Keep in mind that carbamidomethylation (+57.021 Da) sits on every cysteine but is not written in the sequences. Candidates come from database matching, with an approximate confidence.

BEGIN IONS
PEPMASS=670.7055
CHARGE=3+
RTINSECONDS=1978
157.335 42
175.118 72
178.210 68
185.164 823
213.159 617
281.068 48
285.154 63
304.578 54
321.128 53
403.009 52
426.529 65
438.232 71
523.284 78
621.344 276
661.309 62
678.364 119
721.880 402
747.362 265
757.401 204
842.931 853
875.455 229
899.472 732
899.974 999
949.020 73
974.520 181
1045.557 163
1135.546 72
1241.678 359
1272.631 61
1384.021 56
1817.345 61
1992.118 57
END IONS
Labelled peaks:
175.118  y1
747.362  y6
875.455  y7
438.232  y7++
974.520  y8
1045.557  y9
523.284  y9++
1241.678  y11
621.344  y11++
678.364  y12++
721.880  y13++
757.401  y14++
842.931  y16++
899.472  y17++
213.159  b2
185.164  a2
285.154  LGN internal
899.974  y17++ 13C
Proposed peptide: LVLGNASNPVAVKSEELNR
Reliability: 0.99
Could also be: none
Modified residues: none
Chemical formula: C86H148N26O29
Precursor mass error: +2.0 ppm
Share of listed intensity explained: 89%
Bond coverage: 11 of 18
Protein: ESX-1 secretion system ATPase EccB1 (eccB1, A0QNJ0)
Position in protein: 106-124

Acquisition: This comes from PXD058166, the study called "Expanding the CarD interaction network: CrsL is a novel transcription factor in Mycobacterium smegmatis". The sample originates from Mycolicibacterium smegmatis. Sample conditions: material: cells; genotype: wild type (untagged); time: stationary phase (24 h); medium: Middlebrook 7H9 with 0.2% glycerol and 0.05% Tween 80; extract: anti-FLAG immunoprecipitation eluate. Digestion was done with trypsin. Instrument = Orbitrap Fusion Lumos; fragmentation = HCD.